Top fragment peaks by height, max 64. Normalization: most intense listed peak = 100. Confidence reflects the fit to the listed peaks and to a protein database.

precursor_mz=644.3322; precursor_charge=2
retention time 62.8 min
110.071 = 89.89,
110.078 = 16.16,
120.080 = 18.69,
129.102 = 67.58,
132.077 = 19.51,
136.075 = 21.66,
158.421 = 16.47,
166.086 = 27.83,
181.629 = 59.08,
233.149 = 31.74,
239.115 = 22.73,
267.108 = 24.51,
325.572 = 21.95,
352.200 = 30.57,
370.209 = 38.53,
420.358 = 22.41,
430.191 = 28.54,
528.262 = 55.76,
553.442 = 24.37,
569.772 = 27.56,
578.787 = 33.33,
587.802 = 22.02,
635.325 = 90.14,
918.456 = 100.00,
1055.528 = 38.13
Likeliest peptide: KGEDLFVEHTI
Reliability: 40%
Not ruled out: KGEDLFVEHTL (40%); other (20%)
Observed mass: 1286.650 Da
Fragment ions, assuming the first: 110.071 [imm(H)] | 120.080 [imm(F)] | 233.149 [y2] | 239.115 [internal HT] | 267.108 [internal EH] | 352.200 [y3-H2O] | 370.209 [y3] | 430.191 [b4] | 528.262 [b9++] | 569.772 [b10-H2O++] | 578.787 [b10++] | 635.325 [prec-H2O++] | 918.456 [b8] | 1055.528 [b9]

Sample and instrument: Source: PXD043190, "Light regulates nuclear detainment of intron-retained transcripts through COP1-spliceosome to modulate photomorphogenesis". The sample derives from Arabidopsis thaliana. Experimental condition: genotype: DCS2 overexpression (YFP tag); treatment: immunoprecipitation bait DCS2 (YFP tag). enzyme=trypsin. The spectra come from Orbitrap Fusion, and fragmentation was by HCD.